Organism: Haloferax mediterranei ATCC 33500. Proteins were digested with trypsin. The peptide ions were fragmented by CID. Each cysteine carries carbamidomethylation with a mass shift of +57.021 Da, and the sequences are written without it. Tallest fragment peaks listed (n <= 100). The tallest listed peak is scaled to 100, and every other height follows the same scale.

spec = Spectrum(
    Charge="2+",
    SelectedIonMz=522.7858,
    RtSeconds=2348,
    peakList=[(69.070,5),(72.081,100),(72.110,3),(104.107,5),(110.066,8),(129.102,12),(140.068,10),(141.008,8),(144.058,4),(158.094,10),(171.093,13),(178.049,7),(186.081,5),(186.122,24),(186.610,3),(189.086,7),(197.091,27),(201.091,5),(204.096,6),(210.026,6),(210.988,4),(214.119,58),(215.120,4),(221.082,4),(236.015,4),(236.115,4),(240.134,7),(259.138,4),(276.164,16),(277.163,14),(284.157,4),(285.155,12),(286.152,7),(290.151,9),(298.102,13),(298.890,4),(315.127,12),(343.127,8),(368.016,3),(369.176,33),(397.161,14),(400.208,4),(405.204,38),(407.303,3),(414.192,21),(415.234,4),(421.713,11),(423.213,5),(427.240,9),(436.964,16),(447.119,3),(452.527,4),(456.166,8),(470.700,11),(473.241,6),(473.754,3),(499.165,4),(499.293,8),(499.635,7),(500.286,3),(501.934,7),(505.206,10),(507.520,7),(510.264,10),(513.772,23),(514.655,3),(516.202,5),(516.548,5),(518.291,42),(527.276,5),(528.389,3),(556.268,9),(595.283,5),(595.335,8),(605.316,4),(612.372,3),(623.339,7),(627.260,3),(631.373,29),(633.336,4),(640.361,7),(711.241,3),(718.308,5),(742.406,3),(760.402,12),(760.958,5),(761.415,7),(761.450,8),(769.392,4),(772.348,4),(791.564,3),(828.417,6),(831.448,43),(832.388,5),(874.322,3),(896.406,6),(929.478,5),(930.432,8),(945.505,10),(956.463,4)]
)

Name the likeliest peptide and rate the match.
VNAELIETR
Reliability: 0.99

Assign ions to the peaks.
- y2, 276.164
- y3, 405.204
- y4, 518.291
- y5, 631.373
- y6, 760.402
- y7, 831.448
- y8, 945.505
- y8++, 473.241
- b2, 214.119
- b3, 285.155
- b4, 414.192
- b5, 527.276
- b6, 640.361
- b7, 769.392
- y1-NH3, 158.094
- y2-NH3, 259.138
- y4-H2O, 500.286
- y6-H2O, 742.406
- b2-NH3, 197.091
- b4-NH3, 397.161
- b6-NH3, 623.339
- a2, 186.122
- precursor-H2O++, 513.772
- internal NAE, 315.127
- Imm-V, 72.081